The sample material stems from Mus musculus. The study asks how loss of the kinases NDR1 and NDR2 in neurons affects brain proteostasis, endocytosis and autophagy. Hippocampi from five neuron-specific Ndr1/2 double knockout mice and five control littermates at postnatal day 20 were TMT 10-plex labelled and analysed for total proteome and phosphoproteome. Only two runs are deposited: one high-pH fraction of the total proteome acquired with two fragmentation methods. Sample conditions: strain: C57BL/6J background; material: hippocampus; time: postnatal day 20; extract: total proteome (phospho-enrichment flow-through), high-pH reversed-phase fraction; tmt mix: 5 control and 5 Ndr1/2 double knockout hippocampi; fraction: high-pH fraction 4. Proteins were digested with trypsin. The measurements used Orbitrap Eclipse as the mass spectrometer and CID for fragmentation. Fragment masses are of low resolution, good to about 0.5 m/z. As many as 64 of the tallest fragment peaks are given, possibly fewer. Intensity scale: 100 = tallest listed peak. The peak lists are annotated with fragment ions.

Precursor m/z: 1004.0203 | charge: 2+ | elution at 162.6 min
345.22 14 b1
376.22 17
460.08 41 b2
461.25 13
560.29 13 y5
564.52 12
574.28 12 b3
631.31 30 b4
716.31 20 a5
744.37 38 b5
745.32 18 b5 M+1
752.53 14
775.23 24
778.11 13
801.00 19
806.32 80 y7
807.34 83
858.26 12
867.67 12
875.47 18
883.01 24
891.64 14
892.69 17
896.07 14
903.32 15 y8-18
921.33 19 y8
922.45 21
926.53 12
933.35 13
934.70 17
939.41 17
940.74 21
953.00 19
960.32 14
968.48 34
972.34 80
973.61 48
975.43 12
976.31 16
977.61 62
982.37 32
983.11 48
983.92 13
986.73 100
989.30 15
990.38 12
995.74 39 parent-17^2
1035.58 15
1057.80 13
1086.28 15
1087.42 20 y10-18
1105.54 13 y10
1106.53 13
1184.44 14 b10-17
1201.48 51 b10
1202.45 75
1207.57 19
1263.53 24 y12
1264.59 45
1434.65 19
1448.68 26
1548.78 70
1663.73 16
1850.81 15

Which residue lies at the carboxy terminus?
Arginine (R).

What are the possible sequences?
{"[TMT6plex]-DDNGIGTAIDFVLSNAR": "secure, 99%"}